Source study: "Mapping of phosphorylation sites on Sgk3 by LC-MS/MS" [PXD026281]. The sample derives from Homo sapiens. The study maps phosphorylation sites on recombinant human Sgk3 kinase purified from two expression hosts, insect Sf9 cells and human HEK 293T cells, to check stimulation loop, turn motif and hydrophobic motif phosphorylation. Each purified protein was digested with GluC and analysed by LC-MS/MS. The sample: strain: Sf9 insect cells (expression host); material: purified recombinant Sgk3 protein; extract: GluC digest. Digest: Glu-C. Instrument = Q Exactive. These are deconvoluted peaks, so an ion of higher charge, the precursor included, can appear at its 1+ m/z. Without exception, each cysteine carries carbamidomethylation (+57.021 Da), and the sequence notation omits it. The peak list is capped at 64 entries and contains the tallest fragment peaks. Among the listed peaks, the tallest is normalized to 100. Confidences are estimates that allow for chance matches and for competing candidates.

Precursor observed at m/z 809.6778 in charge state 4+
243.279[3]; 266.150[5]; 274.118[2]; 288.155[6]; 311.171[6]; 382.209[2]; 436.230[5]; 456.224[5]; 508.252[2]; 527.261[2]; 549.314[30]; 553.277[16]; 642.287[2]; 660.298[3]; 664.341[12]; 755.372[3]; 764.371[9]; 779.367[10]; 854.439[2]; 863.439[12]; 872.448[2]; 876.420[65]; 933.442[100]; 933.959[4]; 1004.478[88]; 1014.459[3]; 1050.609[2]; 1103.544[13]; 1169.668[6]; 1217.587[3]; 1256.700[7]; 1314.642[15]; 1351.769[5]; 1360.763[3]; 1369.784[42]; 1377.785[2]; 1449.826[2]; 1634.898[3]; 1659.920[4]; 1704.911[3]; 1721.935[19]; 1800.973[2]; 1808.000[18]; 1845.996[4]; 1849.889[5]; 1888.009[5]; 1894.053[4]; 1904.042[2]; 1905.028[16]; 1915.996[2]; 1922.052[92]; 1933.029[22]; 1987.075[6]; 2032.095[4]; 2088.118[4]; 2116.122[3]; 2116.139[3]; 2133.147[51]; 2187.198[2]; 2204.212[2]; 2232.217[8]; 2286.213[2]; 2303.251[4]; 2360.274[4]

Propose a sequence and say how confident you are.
{"SLSWADLVQKKIPPPFNPNVAGPDDIRNF": "very strong"}

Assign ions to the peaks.
436.230 -> y3, 549.314 -> y4, 664.341 -> y5, 779.367 -> y6, 876.420 -> y7, 933.442 -> y8, 1004.478 -> y9, 1103.544 -> y10, 1217.587 -> y11, 1314.642 -> y12, 933.959 -> y17++, 288.155 -> b3, 660.298 -> b6, 872.448 -> b8, 1256.700 -> b11, 1369.784 -> b12, 1808.000 -> b16, 1922.052 -> b17, 2133.147 -> b19, 2232.217 -> b20, 2303.251 -> b21, 2360.274 -> b22, 1849.889 -> y17-NH3, 456.224 -> b4-H2O, 527.261 -> b5-H2O, 642.287 -> b6-H2O, 755.372 -> b7-H2O, 854.439 -> b8-H2O, 1351.769 -> b12-H2O, 1904.042 -> b17-H2O, 1905.028 -> b17-NH3, 2116.122 -> b19-NH3, 2286.213 -> b21-NH3, 1894.053 -> a17, 2204.212 -> a20, 274.118 -> internal-SW, 311.171 -> internal-PNV, 382.209 -> internal-PNVA, 553.277 -> internal-PPPFN

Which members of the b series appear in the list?
b3, b6, b8, b11, b12, b16, b17, b19, b20, b21 and b22.

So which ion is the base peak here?
The peak at m/z 933.442 is the ion y8, which here means the last 8 residues (GPDDIRNF), charge 1+.

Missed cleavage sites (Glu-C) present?
Zero missed sites.

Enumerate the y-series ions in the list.
y3, y4, y5, y6, y7, y8, y9, y10, y11, y12 and y17.